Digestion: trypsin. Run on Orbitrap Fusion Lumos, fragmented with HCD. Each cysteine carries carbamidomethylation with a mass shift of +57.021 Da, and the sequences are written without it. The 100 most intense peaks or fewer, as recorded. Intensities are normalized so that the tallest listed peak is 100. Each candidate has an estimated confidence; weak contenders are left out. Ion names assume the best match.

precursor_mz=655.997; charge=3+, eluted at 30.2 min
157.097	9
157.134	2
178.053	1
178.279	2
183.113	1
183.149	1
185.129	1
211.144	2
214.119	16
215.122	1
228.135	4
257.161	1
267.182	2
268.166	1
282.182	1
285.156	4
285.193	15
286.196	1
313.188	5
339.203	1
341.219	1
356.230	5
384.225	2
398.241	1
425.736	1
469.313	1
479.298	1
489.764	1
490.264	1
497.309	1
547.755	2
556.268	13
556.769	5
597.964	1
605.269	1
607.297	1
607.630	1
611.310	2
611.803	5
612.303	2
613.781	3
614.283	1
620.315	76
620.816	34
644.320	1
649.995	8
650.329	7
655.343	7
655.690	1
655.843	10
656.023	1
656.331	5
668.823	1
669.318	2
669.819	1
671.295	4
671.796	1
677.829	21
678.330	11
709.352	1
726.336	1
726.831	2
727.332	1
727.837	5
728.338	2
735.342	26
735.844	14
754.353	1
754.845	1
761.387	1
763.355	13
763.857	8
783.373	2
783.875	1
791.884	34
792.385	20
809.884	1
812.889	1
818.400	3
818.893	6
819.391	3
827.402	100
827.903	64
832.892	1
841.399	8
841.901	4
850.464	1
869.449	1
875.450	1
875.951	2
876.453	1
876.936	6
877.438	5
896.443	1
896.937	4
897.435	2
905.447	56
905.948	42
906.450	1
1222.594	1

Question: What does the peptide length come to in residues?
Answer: Residues: 17.

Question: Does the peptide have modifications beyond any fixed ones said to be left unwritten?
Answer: No, none.

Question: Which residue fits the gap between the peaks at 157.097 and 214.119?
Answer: The residue matching the gap of 57.022 is glycine (G), residue mass 57.021.

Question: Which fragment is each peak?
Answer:
| m/z | ion |
|---|---|
| 850.464 | y6 |
| 425.736 | y6++ |
| 620.315 | y9++ |
| 677.829 | y10++ |
| 735.342 | y11++ |
| 791.884 | y12++ |
| 827.402 | y13++ |
| 876.936 | y14++ |
| 905.447 | y15++ |
| 157.097 | b2 |
| 214.119 | b3 |
| 313.188 | b4 |
| 384.225 | b5 |
| 497.309 | b6 |
| 1222.594 | y9-NH3 |
| 611.310 | y9-H2O++ |
| 611.803 | y9-NH3++ |
| 668.823 | y10-H2O++ |
| 669.318 | y10-NH3++ |
| 726.336 | y11-H2O++ |
| 726.831 | y11-NH3++ |
| 783.373 | y12-NH3++ |
| 818.400 | y13-H2O++ |
| 818.893 | y13-NH3++ |
| 896.443 | y15-H2O++ |
| 896.937 | y15-NH3++ |
| 479.298 | b6-H2O |
| 709.352 | b8-H2O |
| 285.193 | a4 |
| 356.230 | a5 |
| 469.313 | a6 |
| 649.995 | prec-H2O+++ |
| 157.134 | int AL-CO |
| 185.129 | int AL |
| 228.135 | int GVA |
| 341.219 | int GVAL |
| 215.122 | b3 M+1 |
| 286.196 | a4 M+1 |
| 612.303 | y9-NH3++ M+1 |
| 620.816 | y9++ M+1 |
| 650.329 | prec-H2O+++ M+1 |
| 669.819 | y10-NH3++ M+1 |
| 678.330 | y10++ M+1 |
| 727.332 | y11-NH3++ M+1 |
| 735.844 | y11++ M+1 |
| 783.875 | y12-NH3++ M+1 |
| 792.385 | y12++ M+1 |
| 819.391 | y13-NH3++ M+1 |
| 827.903 | y13++ M+1 |
| 877.438 | y14++ M+1 |
| 897.435 | y15-NH3++ M+1 |
| 905.948 | y15++ M+1 |
| 906.450 | y15++ M+2 |

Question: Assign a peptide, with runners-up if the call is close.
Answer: GVGVALDDPYENYRRNK (0.99)

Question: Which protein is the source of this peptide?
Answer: Calcium homeostasis endoplasmic reticulum protein (CHERP, Q8IWX8, Homo sapiens), residues 885 to 901; it is shared, with other genes numbering 1.

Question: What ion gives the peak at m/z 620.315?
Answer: You are looking at y9++ at m/z 620.315, which corresponds to the last 9 residues (PYENYRRNK), charge 2+.

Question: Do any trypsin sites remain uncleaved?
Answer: The sequence shows 2: after R14 and R15.